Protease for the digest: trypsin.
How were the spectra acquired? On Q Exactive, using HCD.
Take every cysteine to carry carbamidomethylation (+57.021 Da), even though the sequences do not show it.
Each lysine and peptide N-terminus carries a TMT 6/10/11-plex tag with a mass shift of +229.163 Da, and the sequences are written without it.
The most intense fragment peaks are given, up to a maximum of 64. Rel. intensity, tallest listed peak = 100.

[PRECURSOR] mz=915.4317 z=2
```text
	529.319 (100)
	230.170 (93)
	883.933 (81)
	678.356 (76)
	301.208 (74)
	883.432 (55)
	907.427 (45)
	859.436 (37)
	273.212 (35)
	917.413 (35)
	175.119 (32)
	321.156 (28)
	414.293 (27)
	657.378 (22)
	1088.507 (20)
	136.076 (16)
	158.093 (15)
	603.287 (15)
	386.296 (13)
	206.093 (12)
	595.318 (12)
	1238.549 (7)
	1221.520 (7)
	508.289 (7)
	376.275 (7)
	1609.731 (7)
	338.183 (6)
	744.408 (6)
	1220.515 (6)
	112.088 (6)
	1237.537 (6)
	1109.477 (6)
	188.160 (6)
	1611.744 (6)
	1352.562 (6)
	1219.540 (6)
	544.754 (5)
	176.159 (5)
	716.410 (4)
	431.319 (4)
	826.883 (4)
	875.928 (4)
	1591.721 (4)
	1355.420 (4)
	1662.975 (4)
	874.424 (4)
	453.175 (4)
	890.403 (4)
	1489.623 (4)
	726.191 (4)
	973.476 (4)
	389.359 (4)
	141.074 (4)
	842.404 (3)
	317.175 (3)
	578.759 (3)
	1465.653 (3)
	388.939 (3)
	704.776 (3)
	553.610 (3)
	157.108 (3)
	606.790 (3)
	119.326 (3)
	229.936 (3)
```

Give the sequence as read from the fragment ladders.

Precursor at m/z 915.4317 and 2+, hence neutral mass 1828.849 Da.

y-ion ladder, read starting at the C-terminus, from H2O plus a proton (19.018):
y1 175.119: +156.101 = R
y2 338.183: +163.064 = Y
y4 508.289: +170.106 = a gap consistent with A + V, or G + L/I
y5 595.318: +87.029 = S
Final y -> MH+: 1234.54 = residues not identified by this step

b ladder, read from the N-terminal end, beginning with a proton (1.007):
b1 301.208: +300.201 = A with the terminal +229.16
b2 414.293: +113.085 = L/I
b3 529.319: +115.026 = D
b4 657.378: +128.059 = Q
b5 744.408: +87.030 = S
b6 859.436: +115.028 = D
b7 973.476: +114.040 = N
b8 1088.507: +115.031 = D

Between the cleavages of b 1088.507 and y 595.318, by the precursor mass: 147.04 = M(+15.99)

What the steps support is ALDQSDNDM[Oxidation]S{170.106}YR; they leave the rest open. Any L could be I.

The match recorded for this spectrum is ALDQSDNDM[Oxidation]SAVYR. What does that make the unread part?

170.106 Da is AV, whose residues add up to 170.106.
The peptide's calculated mass is 1828.846 Da.

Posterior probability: 0.99
Assignments: 112.088 imm R-NH3; 136.076 imm Y; 157.108 y1-H2O; 158.093 y1-NH3; 175.119 y1; 230.170 intact tag; 273.212 a1; 301.208 b1; 321.156 y2-NH3; 338.183 y2; 386.296 a2; 414.293 b2; 508.289 y4; 529.319 b3; 595.318 y5; 657.378 b4; 678.356 y6-CH4SO; 744.408 b5; 842.404 b6-NH3; 859.436 b6; 883.432 p-CH4SO++; 883.933 p-CH4SO++ isotope; 907.427 y8-CH4SO; 973.476 b7; 1088.507 b8; 1465.653 y13-CH4SO